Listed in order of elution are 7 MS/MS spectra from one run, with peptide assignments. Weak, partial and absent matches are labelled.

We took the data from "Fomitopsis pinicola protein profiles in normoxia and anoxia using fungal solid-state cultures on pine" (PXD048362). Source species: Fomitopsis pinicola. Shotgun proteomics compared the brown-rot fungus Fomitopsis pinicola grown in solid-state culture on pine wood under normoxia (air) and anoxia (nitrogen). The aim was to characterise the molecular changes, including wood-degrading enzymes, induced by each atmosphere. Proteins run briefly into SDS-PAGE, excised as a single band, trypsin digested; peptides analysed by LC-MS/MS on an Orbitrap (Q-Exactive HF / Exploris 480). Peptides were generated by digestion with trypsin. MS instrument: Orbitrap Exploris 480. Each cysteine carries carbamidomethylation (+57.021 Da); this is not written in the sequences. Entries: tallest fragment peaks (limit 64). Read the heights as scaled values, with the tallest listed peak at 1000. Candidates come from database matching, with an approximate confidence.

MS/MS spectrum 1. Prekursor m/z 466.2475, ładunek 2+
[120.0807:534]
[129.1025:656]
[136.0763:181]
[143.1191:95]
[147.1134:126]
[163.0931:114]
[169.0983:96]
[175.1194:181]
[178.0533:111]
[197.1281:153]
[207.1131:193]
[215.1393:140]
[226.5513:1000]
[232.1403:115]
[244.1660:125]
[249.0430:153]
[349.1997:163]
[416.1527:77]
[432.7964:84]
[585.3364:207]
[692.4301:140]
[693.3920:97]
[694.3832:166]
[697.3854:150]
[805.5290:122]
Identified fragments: no assignments
Sequences that fit: unidentified
Observed mass: 930.480 Da

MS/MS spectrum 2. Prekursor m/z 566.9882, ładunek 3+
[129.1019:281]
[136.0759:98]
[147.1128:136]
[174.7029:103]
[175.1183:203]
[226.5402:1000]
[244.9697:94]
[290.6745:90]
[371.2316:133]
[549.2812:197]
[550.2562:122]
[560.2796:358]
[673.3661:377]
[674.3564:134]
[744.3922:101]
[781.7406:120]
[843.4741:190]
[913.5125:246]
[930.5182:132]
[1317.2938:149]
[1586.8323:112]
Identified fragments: y1+ +R = 175.1183, y4+ +QEQ = 560.2796, y5+ +I = 673.3661, y7+ +GI = 843.4741, y8+ +S = 930.5182, b8+ = 913.5125, internal-KLE = 371.2316
Sequences that fit: {"RKLEELSGIIQEQR": "90%"}
Elemental formula: C72H127N23O24 | Mass error: +0.2 ppm | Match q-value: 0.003 | Observed mass: 1697.943 Da

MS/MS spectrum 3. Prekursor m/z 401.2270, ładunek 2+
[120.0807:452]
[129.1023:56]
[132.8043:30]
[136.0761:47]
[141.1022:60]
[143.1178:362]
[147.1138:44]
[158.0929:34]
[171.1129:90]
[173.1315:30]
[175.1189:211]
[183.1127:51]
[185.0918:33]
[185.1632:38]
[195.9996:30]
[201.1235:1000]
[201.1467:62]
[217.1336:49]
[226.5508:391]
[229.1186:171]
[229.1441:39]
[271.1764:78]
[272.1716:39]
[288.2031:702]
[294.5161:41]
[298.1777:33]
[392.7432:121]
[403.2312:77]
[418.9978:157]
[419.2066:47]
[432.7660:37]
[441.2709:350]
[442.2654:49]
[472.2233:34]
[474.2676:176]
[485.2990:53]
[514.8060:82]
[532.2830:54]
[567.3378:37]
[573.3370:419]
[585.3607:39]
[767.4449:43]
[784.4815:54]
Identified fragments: y1+ +R = 175.1189, y2+ +I = 288.2031, y3+ +D = 403.2312, y4+ +A = 474.2676, y5+ +V = 573.3370, b2+ +DI = 229.1186, y1-NH3+ = 158.0929, y2-NH3+ = 271.1764, a2+ = 201.1235, internal-VA-CO = 143.1178, internal-VA = 171.1129
Sequences that fit: {"DIVADIR": "85%"}
Elemental formula: C34H60N10O12 | Mass error: +0.3 ppm | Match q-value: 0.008 | Observed mass: 800.439 Da

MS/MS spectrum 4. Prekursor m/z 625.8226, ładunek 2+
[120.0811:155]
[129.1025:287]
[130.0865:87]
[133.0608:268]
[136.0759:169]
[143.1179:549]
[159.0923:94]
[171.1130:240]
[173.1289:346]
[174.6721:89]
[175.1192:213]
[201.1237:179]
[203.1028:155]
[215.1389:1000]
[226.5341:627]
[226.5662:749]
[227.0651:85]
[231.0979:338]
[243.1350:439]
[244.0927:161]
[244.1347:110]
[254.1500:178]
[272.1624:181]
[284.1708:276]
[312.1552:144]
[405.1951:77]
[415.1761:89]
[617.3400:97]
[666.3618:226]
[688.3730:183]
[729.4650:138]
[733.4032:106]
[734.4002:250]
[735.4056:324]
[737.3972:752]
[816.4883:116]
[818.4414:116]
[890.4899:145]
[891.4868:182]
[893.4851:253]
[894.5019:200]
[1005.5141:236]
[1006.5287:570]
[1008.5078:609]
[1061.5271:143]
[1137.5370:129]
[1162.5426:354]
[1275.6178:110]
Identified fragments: no assignments
Sequences that fit: no peptide assigned
Observed mass: 1249.631 Da
Several fragments fit a peptide of similar m/z: GLTVTEITDEEAAYVHK (3+), giving b2+ = 171.1130, b3+ = 272.1624, y2+ = 284.1708, y5+ = 617.3400, y6+ = 688.3730, y10+ = 1162.5426, y11+ = 1275.6178

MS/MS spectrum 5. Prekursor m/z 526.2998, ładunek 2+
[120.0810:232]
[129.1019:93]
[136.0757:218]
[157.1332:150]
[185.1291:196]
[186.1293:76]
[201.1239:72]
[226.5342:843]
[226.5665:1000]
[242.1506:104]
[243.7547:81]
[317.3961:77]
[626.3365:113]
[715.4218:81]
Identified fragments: y5+ = 626.3365, b2+ +LA = 185.1291, y1-H2O+ = 129.1019, a2+ = 157.1332, F immonium = 120.0810
Sequences that fit: {"LALQFANFK": "75%"}
Observed mass: 1050.585 Da

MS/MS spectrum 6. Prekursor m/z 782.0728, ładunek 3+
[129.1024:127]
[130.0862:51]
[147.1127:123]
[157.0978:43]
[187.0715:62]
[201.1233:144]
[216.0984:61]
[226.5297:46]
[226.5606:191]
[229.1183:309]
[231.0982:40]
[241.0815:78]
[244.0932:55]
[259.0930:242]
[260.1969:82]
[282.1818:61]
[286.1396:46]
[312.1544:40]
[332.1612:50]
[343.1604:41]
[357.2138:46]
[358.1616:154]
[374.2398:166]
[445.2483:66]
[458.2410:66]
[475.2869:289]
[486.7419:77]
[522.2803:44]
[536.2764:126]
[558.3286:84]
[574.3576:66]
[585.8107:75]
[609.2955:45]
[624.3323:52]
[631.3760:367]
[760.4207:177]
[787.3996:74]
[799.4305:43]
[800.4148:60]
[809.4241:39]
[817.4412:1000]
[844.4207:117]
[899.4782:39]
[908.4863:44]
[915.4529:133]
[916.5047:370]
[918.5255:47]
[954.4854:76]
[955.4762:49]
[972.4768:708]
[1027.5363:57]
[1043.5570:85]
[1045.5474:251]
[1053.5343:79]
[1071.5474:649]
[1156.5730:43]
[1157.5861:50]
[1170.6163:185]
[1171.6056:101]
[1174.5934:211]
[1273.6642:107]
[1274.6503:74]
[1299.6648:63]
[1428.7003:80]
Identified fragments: no assignments
Sequences that fit: no peptide assigned
Observed mass: 2343.197 Da

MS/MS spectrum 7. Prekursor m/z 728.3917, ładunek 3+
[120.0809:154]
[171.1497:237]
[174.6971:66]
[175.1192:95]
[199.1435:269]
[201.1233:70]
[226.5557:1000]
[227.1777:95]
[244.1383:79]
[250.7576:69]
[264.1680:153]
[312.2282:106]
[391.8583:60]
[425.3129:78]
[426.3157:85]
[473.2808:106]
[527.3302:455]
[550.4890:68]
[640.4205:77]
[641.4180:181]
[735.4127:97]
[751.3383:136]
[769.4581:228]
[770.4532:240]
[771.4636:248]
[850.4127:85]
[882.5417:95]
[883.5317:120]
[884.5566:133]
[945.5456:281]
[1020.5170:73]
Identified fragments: y1+ +R = 175.1192, y7+ = 735.4127, y9+ +PI = 945.5456, y9++ = 473.2808, b7+ = 751.3383, b8+ +V = 850.4127, b10+ +VA = 1020.5170, F immonium = 120.0809
Sequences that fit: {"GHDNVVEVVAFAPIAAYAAIR": "90%"}
Elemental formula: C100H155N27O28 | Mass error: -0.1 ppm | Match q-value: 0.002 | Observed mass: 2182.153 Da